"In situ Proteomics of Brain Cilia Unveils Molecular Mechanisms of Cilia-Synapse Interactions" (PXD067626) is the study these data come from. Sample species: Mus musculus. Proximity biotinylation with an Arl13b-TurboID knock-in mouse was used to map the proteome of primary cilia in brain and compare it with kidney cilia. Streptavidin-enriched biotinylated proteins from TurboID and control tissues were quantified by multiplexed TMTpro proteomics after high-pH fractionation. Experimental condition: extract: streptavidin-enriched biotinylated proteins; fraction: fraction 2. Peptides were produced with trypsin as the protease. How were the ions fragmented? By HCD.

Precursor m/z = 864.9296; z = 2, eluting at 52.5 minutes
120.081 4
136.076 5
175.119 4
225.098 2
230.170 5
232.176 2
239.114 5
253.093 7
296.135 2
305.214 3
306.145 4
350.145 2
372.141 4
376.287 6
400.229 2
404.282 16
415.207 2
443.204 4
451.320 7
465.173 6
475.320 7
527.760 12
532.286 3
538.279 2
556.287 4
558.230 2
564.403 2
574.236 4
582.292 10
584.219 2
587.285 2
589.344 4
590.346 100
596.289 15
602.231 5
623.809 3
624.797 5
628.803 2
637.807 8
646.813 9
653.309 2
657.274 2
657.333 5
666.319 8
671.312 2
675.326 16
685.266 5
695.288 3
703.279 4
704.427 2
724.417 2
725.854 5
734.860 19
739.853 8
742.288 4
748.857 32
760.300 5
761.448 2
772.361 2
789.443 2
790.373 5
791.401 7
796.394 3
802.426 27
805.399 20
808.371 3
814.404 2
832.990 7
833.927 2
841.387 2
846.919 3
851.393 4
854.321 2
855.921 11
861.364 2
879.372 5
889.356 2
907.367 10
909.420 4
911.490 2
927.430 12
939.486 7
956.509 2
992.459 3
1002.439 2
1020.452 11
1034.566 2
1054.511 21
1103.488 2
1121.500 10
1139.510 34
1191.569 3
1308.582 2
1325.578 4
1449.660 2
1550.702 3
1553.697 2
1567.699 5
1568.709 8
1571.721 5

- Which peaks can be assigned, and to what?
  {"790.373": "y7", "927.430": "y8", "1139.510": "y10", "1325.578": "y12", "404.282": "b1", "475.320": "b2", "590.346": "b3", "802.426": "b5", "939.486": "b6", "1054.511": "b7", "527.760": "b7^2+", "1191.569": "b8", "596.289": "b8^2+", "646.813": "b9^2+", "675.326": "b10^2+", "748.857": "b11^2+", "805.399": "b12^2+", "657.333": "y6-H2O", "772.361": "y7-H2O", "909.420": "y8-H2O", "1121.500": "y10-H2O", "587.285": "b8-H2O^2+", "637.807": "b9-H2O^2+", "666.319": "b10-H2O^2+", "739.853": "b11-H2O^2+", "796.394": "b12-H2O^2+", "376.287": "a1", "911.490": "a6", "855.921": "prec-H2O^2+", "225.098": "int. DH-CO", "239.114": "int. HT", "253.093": "int. DH", "296.135": "int. HTG", "306.145": "int. TGF", "350.145": "int. PDH", "443.204": "int. HTGF", "465.173": "int. DPDH", "602.231": "int. PDHDH", "703.279": "int. PDHDHT", "120.081": "imm(F)", "305.214": "cleaved tag"}

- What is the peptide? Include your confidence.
  [TMTpro]-VADPDHDHTGFLT (prob. 99%)

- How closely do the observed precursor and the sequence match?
  The deviation from the calculated m/z of 864.9293 is +0.4 ppm.

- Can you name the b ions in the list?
  b1, b2, b3, b5, b6, b7, b8, b9, b10, b11 and b12.

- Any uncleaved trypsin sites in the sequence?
  Missed sites: 0.

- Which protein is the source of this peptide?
  Mitogen-activated protein kinase 1 (Mapk1, P63085), residues 171 to 183 (not unique: other genes encoding it, 1).